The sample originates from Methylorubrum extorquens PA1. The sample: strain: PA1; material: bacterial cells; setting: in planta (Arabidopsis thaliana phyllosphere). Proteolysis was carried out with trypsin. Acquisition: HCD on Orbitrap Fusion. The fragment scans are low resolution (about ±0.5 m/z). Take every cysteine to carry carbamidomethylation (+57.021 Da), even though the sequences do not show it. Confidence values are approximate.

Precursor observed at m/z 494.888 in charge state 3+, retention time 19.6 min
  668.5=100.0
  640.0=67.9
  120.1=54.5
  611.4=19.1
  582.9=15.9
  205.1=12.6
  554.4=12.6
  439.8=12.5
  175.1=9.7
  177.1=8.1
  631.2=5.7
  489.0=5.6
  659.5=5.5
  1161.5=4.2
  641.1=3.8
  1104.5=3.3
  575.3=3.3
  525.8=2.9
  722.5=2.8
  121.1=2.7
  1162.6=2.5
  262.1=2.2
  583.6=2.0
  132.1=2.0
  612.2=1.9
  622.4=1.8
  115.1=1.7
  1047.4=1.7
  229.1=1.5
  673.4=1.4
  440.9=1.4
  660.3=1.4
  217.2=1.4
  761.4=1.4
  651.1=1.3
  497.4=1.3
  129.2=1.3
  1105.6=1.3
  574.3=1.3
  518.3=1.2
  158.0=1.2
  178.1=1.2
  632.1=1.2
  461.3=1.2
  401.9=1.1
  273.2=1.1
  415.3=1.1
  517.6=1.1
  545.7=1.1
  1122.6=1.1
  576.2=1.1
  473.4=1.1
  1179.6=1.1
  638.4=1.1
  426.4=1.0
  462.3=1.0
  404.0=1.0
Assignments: 175.1 y1 +R, 575.3 y7, 722.5 y8 +F, 439.8 y9(2+) +R, 525.8 y11(2+) +GD, 554.4 y12(2+) +G, 582.9 y13(2+) +G, 611.4 y14(2+) +G, 640.0 y15(2+) +G, 668.5 y16(2+) +G, 205.1 b2 +FG, 262.1 b3 +G, 659.5 y16-18(2+), 177.1 a2, 120.1 Imm-F, 576.2 y7 iso1
Likeliest peptide: FGGGGGGDRFGGGGGDR
How sure: high
Modifications: none
Molecular formula: C60H87N23O22
Explained intensity: 82%
Backbone bonds with an ion: 10 of 16
From protein: Putative transcriptional regulator, cold shock protein (TK0001_2794, A0A1P8QSU0)
Position in protein: 167-183
Protein's organism: Methylorubrum extorquens
Precursor neutral mass: 1481.642 Da
Order not shown by the fragments: G7-D8, G11-D16